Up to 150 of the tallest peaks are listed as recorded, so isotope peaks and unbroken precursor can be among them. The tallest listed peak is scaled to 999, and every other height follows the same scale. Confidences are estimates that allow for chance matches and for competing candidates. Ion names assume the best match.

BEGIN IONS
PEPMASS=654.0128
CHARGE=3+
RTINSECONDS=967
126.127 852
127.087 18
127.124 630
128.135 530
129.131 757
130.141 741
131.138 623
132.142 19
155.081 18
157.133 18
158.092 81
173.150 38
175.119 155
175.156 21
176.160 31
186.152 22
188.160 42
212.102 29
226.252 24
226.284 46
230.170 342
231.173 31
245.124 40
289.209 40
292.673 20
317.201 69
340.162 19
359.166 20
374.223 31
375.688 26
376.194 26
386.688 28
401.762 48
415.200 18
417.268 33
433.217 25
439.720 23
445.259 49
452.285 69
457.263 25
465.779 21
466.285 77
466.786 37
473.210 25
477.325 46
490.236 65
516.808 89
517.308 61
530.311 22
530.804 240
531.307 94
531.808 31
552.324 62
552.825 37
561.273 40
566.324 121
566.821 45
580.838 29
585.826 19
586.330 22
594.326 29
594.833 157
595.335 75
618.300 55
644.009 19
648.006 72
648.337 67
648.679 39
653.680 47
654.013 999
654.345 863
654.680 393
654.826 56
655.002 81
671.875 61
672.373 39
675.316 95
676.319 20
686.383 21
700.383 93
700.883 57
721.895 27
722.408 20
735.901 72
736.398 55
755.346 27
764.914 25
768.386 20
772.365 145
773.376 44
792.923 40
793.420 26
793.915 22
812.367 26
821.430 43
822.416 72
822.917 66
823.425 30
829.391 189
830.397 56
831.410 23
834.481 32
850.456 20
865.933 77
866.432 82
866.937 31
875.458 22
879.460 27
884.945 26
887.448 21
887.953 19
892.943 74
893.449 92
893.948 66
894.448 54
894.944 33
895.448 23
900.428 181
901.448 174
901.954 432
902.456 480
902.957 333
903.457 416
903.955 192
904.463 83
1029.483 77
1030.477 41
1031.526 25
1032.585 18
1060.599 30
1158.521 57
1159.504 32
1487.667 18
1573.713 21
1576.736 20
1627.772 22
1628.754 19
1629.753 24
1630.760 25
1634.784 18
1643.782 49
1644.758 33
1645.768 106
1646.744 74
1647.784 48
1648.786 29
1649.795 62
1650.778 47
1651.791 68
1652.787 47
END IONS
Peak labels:
* 126.13 = reporter
* 127.09 = int(GP-CO)
* 127.12 = reporter
* 128.14 = reporter
* 129.13 = reporter
* 130.14 = reporter
* 131.14 = reporter
* 132.14 = reporter 13C
* 155.08 = int(GP)
* 158.09 = y1-NH3
* 175.12 = y1
* 212.10 = int(GPG)
* 230.17 = tag ion
* 231.17 = tag ion 13C
* 245.12 = y2-NH3
* 289.21 = a1
* 317.20 = b1
* 340.16 = int(PGGAG)
* 359.17 = y4-NH3
* 374.22 = b2
* 386.69 = y10^2
* 401.76 = b4^2
* 415.20 = y11^2
* 417.27 = a3
* 433.22 = y5
* 445.26 = b3
* 466.29 = b5^2
* 466.79 = b5^2 13C
* 473.21 = y6-NH3
* 490.24 = y6
* 530.80 = b6^2
* 531.31 = b6^2 13C
* 531.81 = b6^2 13C2
* 561.27 = y7
* 566.32 = b7^2
* 566.82 = b7^2 13C
* 585.83 = b8-H2O^2
* 586.33 = b8-H2O^2 13C
* 594.83 = b8^2
* 595.34 = b8^2 13C
* 618.30 = y8
* 648.01 = p-H2O^3
* 648.34 = p-H2O^3 13C
* 654.01 = p^3
* 654.35 = p^3 13C
* 654.68 = p^3 13C2
* 671.88 = b10^2
* 672.37 = b10^2 13C
* 675.32 = y9
* 676.32 = y9 13C
* 700.38 = b11^2
* 700.88 = b11^2 13C
* 735.90 = b12^2
* 736.40 = b12^2 13C
* 755.35 = y10-NH3
* 772.37 = y10
* 792.92 = b14^2
* 793.42 = b14^2 13C
* 793.92 = b14^2 13C2
* 812.37 = y11-NH3
* 821.43 = b15^2
* 822.42 = y17^2
* 822.92 = y17^2 13C
* 823.43 = y17^2 13C2
* 829.39 = y11
* 830.40 = y11 13C
* 884.95 = b17-NH3^2
* 893.45 = b17^2
* 893.95 = b17^2 13C
* 894.45 = b17^2 13C2
* 894.94 = b17^2 13C3
* 900.43 = y12
* 1029.48 = y13
* 1030.48 = y13 13C
* 1060.60 = b6
* 1158.52 = y14
ID: (tmt)-SGAK(tmt)EEAGPGGAGGGGSR
Probability: 99%
Formula: C74[13C]8H136N24[15N]2O29
Precursor error: -0.5 ppm
Backbone bonds with an ion: 16 of 17
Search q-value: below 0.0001
From protein: Splicing factor, suppressor of white-apricot homolog (SFSWAP, Q12872)
Location: 15-32
Organism: Homo sapiens
Residues whose order the peaks leave open: G16-S17

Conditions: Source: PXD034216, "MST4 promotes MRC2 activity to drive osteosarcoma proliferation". organism=Homo sapiens. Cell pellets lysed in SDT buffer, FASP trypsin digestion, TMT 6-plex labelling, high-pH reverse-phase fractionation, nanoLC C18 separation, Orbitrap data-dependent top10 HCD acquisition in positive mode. Sample details: strain: SaOS-2; material: osteosarcoma cells; tmt mix: MST4 overexpression and empty vector control, three replicates each. Proteins were digested with trypsin. Mass spectrometer Orbitrap Fusion, fragmentation HCD.